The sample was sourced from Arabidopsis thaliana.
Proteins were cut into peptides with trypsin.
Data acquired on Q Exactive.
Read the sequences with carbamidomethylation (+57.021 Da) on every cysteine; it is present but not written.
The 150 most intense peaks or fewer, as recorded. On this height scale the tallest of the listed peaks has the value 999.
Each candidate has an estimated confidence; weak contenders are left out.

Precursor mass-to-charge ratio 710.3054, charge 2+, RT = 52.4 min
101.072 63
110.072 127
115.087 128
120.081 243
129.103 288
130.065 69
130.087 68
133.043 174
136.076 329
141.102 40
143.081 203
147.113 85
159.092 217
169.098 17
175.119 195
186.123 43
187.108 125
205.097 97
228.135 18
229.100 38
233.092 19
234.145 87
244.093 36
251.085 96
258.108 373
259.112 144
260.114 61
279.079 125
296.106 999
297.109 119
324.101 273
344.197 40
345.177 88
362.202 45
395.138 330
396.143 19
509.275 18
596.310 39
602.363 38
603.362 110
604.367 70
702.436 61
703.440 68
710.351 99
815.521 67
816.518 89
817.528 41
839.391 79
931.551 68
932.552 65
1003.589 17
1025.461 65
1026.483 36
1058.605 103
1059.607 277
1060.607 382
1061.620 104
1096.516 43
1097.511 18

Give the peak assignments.
y1 +K (147.11), y2 +S (234.15), y3 +Q (362.20), y4 +F (509.28), y5 +S (596.31), y7 +EN (839.39), y8 +W (1025.46), y9 +A (1096.52), b2 +CY (324.10), b3 +A (395.14), y1-H2O (129.10), y1-NH3 (130.09), y3-H2O (344.20), y3-NH3 (345.18), a1 (133.04), a2 (296.11), EN internal (244.09), imm. Q (101.07), imm. F (120.08), imm. Y (136.08), imm. W (159.09), a2 13C (297.11), b3 13C (396.14), y9 13C (1097.51)

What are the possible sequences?
CYAWENSFQSK
Assignment confidence: 99%

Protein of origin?
ABC transporter C family member 1 (ABCC1, Q9C8G9), residues 493 to 503; number of other genes with the same peptide: 5.